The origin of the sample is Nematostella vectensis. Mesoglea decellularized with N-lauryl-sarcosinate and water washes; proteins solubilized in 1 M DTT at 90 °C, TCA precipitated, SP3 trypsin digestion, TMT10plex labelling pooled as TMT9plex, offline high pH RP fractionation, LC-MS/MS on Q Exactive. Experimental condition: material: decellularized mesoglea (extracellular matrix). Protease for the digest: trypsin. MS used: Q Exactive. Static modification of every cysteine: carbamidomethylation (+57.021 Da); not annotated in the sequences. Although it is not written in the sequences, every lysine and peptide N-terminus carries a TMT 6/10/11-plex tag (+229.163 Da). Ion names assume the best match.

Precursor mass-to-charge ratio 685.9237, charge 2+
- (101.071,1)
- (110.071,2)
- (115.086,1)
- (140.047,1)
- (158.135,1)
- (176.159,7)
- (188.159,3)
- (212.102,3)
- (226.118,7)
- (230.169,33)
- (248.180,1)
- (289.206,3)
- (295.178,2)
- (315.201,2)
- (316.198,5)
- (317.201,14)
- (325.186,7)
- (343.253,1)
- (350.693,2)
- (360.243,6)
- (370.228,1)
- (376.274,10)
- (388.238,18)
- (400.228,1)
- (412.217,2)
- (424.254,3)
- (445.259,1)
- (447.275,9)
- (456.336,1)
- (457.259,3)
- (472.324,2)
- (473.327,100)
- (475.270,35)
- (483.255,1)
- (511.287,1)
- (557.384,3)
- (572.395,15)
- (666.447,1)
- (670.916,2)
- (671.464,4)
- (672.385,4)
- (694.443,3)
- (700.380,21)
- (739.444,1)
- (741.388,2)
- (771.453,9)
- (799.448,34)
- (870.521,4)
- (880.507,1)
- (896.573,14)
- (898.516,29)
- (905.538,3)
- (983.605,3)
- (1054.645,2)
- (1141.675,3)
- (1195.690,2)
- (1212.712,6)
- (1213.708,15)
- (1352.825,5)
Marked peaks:
Q immonium: 101.071
PQ internal: 226.118
whole tag: 230.169
a1: 289.206
b1: 317.201
PQV internal: 325.186
a2: 360.243
b2-18: 370.228
y1: 376.274
b2: 388.238
SPQV internal: 412.217
PQVV internal: 424.254
a3: 447.275
b3-18: 457.259
y2: 473.327
b3: 475.270
y3: 572.395
y4: 671.464
a5: 672.385
b5: 700.380
a6: 771.453
b6: 799.448
a7: 870.521
b7-18: 880.507
y6: 896.573
b7: 898.516
y7: 983.605
y8: 1054.645
Candidate: SASPQVVPK (high, 99%)
Molecular formula: C56[13C]8H109N13[15N]2O17
Calculated mass: 1369.8335 Da
Error: -0.5 ppm
Explained intensity: 82%
Backbone bonds with an ion: 7 of 8
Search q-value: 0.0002
Organism: Nematostella vectensis
Order taken from the database: P4-Q5